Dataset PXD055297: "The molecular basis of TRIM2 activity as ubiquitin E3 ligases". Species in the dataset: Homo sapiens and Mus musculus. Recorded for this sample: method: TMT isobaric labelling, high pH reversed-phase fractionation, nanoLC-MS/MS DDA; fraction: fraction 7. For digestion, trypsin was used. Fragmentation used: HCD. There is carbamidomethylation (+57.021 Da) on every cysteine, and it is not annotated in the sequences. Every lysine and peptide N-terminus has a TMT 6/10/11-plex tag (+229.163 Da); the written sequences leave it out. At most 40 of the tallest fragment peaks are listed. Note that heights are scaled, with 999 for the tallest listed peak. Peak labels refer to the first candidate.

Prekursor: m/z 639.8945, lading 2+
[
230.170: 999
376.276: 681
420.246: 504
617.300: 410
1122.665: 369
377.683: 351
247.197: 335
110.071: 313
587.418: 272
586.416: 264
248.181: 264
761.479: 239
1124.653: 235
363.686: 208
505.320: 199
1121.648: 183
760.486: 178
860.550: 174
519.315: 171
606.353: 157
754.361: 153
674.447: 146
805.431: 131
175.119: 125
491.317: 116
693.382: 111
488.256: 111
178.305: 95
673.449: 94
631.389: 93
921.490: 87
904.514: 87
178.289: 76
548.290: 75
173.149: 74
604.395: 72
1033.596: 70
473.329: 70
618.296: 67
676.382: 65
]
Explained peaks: 376.276 y(1) +K; 586.416 y(3) +PL; 673.449 y(4) +S; 760.486 y(5) +S; 420.246 b(1) +W(+3.99); 519.315 b(2) +V; 606.353 b(3) +S; 693.382 b(4) +S; 491.317 a(2); 631.389 parent-NH3(2+); 230.170 tag ion
Top hit: W(+3.99)VSSPLK (confidence 90%)
Calculated mass: 1277.7749 Da | Cleavages seen: 5 of 6 | Residues whose order the peaks leave open: P5-L6